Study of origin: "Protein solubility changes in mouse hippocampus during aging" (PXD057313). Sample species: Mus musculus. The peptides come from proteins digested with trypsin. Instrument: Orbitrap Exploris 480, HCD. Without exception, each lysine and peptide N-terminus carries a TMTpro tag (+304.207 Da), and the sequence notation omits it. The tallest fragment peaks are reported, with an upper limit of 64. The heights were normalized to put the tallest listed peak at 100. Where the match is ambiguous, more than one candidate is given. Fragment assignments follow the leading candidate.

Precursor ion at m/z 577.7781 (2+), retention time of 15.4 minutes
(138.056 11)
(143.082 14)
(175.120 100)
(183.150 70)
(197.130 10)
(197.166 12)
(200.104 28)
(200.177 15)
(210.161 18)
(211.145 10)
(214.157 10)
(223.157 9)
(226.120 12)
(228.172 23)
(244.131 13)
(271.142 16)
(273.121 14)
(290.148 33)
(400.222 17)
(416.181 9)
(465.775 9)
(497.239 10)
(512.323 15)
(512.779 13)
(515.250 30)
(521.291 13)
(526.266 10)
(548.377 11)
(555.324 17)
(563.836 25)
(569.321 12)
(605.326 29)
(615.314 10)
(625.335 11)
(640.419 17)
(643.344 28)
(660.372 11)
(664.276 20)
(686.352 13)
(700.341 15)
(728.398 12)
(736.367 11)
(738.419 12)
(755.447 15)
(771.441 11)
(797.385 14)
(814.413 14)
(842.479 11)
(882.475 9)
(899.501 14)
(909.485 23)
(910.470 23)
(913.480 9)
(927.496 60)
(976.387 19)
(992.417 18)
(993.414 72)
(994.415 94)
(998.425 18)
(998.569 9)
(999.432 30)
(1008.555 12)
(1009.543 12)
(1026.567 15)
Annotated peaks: 175.120 is y1, 290.148 is y2, 664.276 is y5, 605.326 is b3, 736.367 is b4, 273.121 is y2-NH3
Candidate sequences: {"GENMEDR": "98%"}
Mods: only the fixed ones; Elemental formula: C39[13C]7H76N12[15N]2O18S; Precursor mass error: +5.0 ppm; Intensity explained: 16%; Bond coverage: 5 of 6; Protein: Hepatoma-derived growth factor-related protein 2 (Hdgfl2, Q3UMU9); Location: 606-612; Organism: Mus musculus; Order not fixed by the main ion series: G1-E2